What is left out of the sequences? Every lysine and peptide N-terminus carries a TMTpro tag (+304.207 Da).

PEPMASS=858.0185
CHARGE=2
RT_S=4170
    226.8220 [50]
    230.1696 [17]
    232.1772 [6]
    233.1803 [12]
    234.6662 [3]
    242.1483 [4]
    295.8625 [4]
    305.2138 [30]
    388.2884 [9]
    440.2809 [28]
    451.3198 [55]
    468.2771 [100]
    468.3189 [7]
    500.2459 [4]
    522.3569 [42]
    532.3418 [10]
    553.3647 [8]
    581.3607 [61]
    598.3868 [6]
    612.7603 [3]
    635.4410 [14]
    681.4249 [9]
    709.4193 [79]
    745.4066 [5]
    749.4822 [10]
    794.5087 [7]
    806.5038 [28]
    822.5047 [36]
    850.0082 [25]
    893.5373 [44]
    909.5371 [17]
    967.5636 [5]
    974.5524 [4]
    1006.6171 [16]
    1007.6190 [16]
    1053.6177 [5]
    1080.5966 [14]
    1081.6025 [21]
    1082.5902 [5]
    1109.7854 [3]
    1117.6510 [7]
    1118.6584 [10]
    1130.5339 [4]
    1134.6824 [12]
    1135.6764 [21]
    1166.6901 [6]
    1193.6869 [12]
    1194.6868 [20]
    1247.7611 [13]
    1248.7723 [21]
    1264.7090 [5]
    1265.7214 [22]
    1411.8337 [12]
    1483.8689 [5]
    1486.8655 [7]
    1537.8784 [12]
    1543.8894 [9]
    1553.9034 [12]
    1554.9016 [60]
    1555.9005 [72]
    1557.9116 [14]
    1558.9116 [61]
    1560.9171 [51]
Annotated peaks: b1 = 468.2771, b3 = 709.4193, b2 = 581.3607, y1 = 451.3198, y6 = 893.5373, y2 = 522.3569, b4 = 822.5047, intact tag = 305.2138, a1 = 440.2809, y5 = 806.5038, b5 = 909.5371, y7 isotope = 1007.6190, y7 = 1006.6171, b7 = 1080.5966, y3 = 635.4410, y9 = 1247.7611, b8 = 1193.6869, y8 = 1134.6824, y4 = 749.4822, a3 = 681.4249, a2 = 553.3647, a4 = 794.5087, y8-NH3 = 1117.6510, b9 = 1264.7090, int IQ = 242.1483
Call: YIQISGNLAK (prob. 99%)
Modifications: only the fixed ones
Calculated mass: 1714.0275 Da
Precursor error: -2.9 ppm
Intensity explained: 52%
Cleavages seen: 9 of 9
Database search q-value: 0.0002

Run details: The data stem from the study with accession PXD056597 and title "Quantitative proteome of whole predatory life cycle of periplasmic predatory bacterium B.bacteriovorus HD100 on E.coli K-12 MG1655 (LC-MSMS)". This sample is of Bdellovibrio bacteriovorus HD100 origin. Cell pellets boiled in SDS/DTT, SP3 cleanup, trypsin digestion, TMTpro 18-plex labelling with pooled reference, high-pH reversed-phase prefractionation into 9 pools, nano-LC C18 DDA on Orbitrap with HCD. Sample conditions: strain: HD100 and K-12 MG1655; material: cell pellet; genotype: wild type; medium: Ca/HEPES buffer. Proteolysis: trypsin. The instrument was Orbitrap Fusion Lumos.